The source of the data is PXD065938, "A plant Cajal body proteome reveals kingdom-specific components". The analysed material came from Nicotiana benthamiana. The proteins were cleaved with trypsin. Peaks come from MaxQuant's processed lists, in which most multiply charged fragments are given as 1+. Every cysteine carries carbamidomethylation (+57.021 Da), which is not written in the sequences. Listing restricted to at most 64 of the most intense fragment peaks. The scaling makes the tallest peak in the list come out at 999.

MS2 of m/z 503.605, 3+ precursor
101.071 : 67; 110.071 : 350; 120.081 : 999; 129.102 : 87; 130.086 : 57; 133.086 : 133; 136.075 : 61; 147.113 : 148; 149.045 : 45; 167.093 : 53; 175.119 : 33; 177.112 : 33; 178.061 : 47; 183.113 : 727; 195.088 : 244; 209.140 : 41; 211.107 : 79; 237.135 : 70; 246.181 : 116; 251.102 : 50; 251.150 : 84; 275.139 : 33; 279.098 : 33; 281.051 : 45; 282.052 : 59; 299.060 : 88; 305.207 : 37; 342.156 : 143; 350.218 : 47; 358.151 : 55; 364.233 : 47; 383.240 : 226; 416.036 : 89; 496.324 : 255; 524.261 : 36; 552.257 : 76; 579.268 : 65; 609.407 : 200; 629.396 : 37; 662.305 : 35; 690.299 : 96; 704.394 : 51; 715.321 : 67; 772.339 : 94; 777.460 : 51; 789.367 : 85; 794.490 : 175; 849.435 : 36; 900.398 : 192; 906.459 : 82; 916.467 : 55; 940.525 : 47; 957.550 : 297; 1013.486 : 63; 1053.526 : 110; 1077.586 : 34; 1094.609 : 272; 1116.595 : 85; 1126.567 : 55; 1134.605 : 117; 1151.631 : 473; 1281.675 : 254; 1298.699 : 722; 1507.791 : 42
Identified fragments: y1 = 147.113 | y2 = 246.181 | y3 = 383.240 | y4 = 496.324 | y5 = 609.407 | y5 2+ = 305.207 | y7 = 794.490 | y8 = 957.550 | y9 = 1094.609 | y10 = 1151.631 | y11 = 1298.699 | b2 = 211.107 | b5 = 552.257 | b6 = 715.321 | b7 = 772.339 | b8 = 900.398 | b9 = 1013.486 | b10 = 1126.567 | y1-H2O = 129.102 | y1-NH3 = 130.086 | y7-NH3 = 777.460 | y8-NH3 = 940.525 | y9-NH3 = 1077.586 | y10-NH3 = 1134.605 | y11-NH3 = 1281.675 | a2 = 183.113 | a5 = 524.261 | internal-GH-CO = 167.093 | internal-GH = 195.088 | internal-HV-CO = 209.140 | internal-HV = 237.135 | internal-LH = 251.150 | internal-FGH = 342.156 | internal-LHV = 350.218 | internal-GHY = 358.151 | internal-LLH = 364.233 | immonium Q = 101.071 | immonium H = 110.071 | immonium F = 120.081 | immonium Y = 136.075
Proposed peptide: (pyro)-QVFGHYGQLLHVK, probability 99%
Elemental formula: C72H105N19O17; Bonds covered: 11 of 12; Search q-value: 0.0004; Neutral mass: 1507.793 Da; Residues whose order the peaks leave open: Q1-V2